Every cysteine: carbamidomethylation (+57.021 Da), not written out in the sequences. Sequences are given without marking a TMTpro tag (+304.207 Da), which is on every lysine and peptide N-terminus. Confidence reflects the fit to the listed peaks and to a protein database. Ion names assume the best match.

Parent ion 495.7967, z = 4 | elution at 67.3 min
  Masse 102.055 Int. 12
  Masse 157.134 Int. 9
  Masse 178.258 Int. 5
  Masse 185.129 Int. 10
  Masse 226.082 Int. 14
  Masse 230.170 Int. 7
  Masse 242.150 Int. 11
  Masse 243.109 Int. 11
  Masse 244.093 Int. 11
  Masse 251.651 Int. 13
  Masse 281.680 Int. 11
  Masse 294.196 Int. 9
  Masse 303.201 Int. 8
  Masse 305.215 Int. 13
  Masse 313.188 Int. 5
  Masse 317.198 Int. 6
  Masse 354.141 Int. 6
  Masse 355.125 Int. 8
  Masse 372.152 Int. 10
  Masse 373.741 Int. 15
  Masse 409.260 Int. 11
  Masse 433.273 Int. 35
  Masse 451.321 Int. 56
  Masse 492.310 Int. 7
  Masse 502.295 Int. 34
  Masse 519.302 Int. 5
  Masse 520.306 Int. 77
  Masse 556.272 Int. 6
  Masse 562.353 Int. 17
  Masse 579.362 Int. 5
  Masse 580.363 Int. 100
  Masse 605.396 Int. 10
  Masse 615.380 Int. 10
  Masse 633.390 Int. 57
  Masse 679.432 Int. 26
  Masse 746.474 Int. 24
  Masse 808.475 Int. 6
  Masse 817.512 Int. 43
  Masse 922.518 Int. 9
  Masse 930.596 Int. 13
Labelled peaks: {"451.321": "y_1 +K", "580.363": "y_2 +E", "679.432": "y_3 +V", "808.475": "y_4 +E", "922.518": "y_5 +N", "433.273": "b_1 +Q", "520.306": "b_2 +S", "633.390": "b_3 +I", "746.474": "b_4 +L", "817.512": "b_5 +A", "930.596": "b_6 +I", "562.353": "y_2-H2O", "281.680": "y_2-H2O^2+", "502.295": "b_2-H2O", "615.380": "b_3-H2O", "492.310": "a_2", "605.396": "a_3", "157.134": "LA-CO internal", "185.129": "LA internal", "226.082": "NE-H2O internal", "242.150": "IQ internal", "243.109": "QN internal", "244.093": "NE internal", "313.188": "AIQ internal", "354.141": "QNE-H2O internal", "372.152": "QNE internal", "102.055": "immonium E", "305.215": "intact tag"}
Likeliest peptide: QSILAIQNEVEK [near certain]
Chemical formula: C75[13C]14H152N18[15N]4O27
Bond coverage: 11 of 11
Taxon: Mus musculus
Measured neutral mass: 1979.158 Da
Order not fixed by the main ion series: none

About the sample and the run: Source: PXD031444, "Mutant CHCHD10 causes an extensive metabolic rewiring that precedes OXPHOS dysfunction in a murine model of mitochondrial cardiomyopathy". The sample is from Mus musculus. Proteins were proteolysed with trypsin. Measured on Orbitrap Fusion Lumos (HCD).